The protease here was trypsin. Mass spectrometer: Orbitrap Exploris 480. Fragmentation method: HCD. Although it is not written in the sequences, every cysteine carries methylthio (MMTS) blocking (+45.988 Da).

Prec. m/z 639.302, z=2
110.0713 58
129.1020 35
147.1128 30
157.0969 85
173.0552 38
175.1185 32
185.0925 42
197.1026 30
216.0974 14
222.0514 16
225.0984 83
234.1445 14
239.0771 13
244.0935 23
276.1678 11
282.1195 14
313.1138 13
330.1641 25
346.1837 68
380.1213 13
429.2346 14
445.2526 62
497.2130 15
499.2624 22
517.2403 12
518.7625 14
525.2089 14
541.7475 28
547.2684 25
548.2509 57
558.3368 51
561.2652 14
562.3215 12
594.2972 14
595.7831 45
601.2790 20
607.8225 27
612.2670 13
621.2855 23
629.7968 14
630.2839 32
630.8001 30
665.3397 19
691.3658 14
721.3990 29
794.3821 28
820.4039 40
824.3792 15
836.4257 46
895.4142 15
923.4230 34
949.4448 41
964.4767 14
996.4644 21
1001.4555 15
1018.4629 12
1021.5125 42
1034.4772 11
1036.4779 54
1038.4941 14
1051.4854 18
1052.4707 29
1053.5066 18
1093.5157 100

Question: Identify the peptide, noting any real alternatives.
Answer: {"SPPTAYNSPTDK": "99%"}

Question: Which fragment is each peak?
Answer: 129.1020 (y(1)-H2O); 147.1128 (y(1)); 157.0969 (a(2)); 185.0925 (b(2)); 547.2684 (y(5)); 595.7831 (y(11)++); 824.3792 (y(7)); 895.4142 (y(8)); 996.4644 (y(9)); 1093.5157 (y(10))
Apparently also in the isolation window: DGASEEETNLSK (2+, m/z 640.29): 173.0552 (b(2)); 234.1445 (y(2)); 244.0935 (b(3)); 562.3215 (y(5)); 691.3658 (y(6)); 820.4039 (y(7)); 949.4448 (y(8)); 1036.4779 (y(9))